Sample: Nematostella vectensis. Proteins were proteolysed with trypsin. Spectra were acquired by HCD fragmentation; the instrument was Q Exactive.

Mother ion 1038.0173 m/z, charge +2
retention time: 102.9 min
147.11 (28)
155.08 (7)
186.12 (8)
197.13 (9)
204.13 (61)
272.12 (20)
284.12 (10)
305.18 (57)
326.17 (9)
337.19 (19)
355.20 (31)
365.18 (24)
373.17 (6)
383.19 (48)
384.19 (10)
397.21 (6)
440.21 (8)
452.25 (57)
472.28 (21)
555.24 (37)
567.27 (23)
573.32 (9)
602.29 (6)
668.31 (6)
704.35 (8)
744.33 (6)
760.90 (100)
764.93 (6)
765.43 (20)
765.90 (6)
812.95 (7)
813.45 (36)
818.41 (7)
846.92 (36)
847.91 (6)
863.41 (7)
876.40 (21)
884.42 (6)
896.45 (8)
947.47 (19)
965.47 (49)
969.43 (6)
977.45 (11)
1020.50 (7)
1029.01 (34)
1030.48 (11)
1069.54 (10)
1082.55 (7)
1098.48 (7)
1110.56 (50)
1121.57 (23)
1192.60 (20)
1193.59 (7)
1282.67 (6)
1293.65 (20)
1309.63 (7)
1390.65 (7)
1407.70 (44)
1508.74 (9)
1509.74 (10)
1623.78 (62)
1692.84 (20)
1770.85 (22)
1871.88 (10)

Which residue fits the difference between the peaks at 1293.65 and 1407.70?
It works out to 114.05, which fits asparagine (N) (residue mass 114.04).

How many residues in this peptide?
Residue count: 20.

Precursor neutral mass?
Computed: 2074.020 Da. Method: (m/z − 1.00728) × 2.

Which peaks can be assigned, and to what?
mz,ion
147.11,y1 +K
204.13,y2 +G
305.18,y3 +T
452.25,y4 +F
567.27,y5 +D
965.47,y9
1121.57,y10 +R
1192.60,y11 +A
1293.65,y12 +T
1407.70,y13 +N
704.35,y13^2
760.90,y14^2 +I
818.41,y15^2 +D
1692.84,y16 +G
846.92,y16^2
896.45,y17^2 +V
284.12,b3 +[Gln->pyro-Glu]-QAT
383.19,b4 +V
440.21,b5 +G
555.24,b6 +D
668.31,b7 +I
1110.56,b11
1508.74,b15
1623.78,b16 +D
1770.85,b17 +F
1871.88,b18 +T
186.12,y2-18
947.47,y9-18
1390.65,y13-17
365.18,b4-18
155.08,a2
355.20,a4
1082.55,a11
1029.01,p-18^2
272.12,internal VGD
373.17,internal TVGD
1509.74,b15 M+1

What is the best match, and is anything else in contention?
1. [Gln->pyro-Glu]-QATVGDINTARPGMLDFTGK, probability 99%

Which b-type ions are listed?
b3, b4, b5, b6, b7, b11, b15, b16, b17 and b18.